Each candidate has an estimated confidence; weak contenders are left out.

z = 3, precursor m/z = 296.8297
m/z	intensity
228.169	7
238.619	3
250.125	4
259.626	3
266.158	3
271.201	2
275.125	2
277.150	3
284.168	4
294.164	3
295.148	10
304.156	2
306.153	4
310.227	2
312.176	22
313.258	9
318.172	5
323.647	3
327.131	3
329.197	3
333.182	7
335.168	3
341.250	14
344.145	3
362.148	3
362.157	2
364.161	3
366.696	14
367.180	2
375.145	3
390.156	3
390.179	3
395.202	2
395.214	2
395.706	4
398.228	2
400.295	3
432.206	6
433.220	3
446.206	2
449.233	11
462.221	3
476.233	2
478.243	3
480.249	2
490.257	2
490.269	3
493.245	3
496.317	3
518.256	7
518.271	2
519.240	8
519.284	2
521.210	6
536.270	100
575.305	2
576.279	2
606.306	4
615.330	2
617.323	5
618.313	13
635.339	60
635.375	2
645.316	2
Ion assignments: y2 +HR = 312.18, y3 +H = 449.23, y4 +S = 536.27, y5 +V = 635.34, y5(2+) = 318.17, y6(2+) +P = 366.70, y7(2+) +G = 395.21, y2-H2O = 294.16, y2-NH3 = 295.15, y3-NH3 = 432.21, y4-H2O = 518.26, y4-NH3 = 519.24, y5-H2O = 617.32, y5-NH3 = 618.31, int. HH = 275.13, int. SHH-H2O = 344.15, int. SHH = 362.16
Best match: VGPVSHHR (90%)
Modified residues: none
Mass error: -6.0 ppm
Intensity explained: 64%
Bonds covered: 6 of 7
Precursor neutral mass: 887.467 Da

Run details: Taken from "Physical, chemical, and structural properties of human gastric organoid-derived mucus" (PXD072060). The study covers Homo sapiens and Sus scrofa domesticus. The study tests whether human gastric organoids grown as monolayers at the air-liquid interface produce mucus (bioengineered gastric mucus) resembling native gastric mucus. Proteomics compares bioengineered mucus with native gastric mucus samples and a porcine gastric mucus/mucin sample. Enzyme used for proteolysis: trypsin. The spectra were recorded on Bruker Daltonics timsTOF series.